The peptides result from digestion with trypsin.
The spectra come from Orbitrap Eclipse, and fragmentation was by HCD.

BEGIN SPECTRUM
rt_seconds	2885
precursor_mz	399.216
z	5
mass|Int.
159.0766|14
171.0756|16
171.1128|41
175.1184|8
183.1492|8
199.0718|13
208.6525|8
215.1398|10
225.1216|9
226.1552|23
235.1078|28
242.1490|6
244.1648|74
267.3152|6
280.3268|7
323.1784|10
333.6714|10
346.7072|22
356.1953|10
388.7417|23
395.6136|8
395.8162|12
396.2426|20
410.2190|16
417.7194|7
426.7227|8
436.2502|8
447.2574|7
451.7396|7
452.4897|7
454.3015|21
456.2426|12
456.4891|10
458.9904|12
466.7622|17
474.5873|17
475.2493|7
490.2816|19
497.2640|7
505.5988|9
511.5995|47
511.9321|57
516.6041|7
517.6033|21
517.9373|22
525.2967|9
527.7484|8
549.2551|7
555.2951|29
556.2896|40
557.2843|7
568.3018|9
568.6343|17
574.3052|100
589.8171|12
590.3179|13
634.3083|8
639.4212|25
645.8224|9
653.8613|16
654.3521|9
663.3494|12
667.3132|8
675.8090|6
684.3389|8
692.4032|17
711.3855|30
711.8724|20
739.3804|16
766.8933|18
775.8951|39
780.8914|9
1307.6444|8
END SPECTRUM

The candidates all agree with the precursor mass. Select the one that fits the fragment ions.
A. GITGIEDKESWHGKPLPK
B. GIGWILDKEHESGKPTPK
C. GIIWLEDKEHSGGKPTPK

A. A count of matched b and y ions gives 15 for A, 4 for B and 4 for C.

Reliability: confident, 99%
Assigned peaks: 159.0766 -> internal TG; 171.1128 -> b_2; 215.1398 -> internal IT; 226.1552 -> y_2-H2O; 244.1648 -> y_2; 388.7417 -> y_7^2; 395.6136 -> precursor-H2O^5; 395.8162 -> precursor-NH3^5; 436.2502 -> y_11^3; 454.3015 -> y_4; 474.5873 -> y_12^3; 517.6033 -> y_13^3; 517.9373 -> y_13^3 isotope; 525.2967 -> y_9^2; 555.2951 -> y_14^3; 574.3052 -> y_15^3; 589.8171 -> y_10^2; 590.3179 -> y_10^2 isotope; 639.4212 -> y_6; 653.8613 -> y_11^2; 711.3855 -> y_12^2; 766.8933 -> y_13-H2O^2; 775.8951 -> y_13^2